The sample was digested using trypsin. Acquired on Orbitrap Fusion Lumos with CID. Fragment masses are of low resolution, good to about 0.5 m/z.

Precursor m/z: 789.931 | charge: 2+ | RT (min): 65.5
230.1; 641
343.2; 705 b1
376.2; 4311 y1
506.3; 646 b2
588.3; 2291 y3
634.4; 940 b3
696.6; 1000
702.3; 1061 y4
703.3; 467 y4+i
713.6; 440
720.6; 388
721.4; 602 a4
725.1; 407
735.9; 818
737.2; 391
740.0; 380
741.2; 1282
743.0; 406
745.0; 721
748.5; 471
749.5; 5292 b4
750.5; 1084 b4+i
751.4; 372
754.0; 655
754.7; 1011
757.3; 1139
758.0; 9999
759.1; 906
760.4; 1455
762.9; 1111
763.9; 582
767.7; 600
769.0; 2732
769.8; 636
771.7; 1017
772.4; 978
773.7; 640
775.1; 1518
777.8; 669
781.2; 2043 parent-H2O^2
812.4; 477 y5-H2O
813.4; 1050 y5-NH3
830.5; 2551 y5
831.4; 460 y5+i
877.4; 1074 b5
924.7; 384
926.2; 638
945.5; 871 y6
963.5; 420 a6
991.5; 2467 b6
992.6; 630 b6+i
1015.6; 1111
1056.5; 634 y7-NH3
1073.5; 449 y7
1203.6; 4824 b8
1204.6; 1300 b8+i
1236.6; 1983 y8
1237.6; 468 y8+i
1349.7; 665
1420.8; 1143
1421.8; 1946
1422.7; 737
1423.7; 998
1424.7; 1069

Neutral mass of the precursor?
That works out to 1577.847 Da: (m/z − 1.00728) × 2.

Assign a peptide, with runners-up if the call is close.
[+229.1629]-LYQDQNPDK[+229.1629], probability 99%

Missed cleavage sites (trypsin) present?
Missed cleavages: none.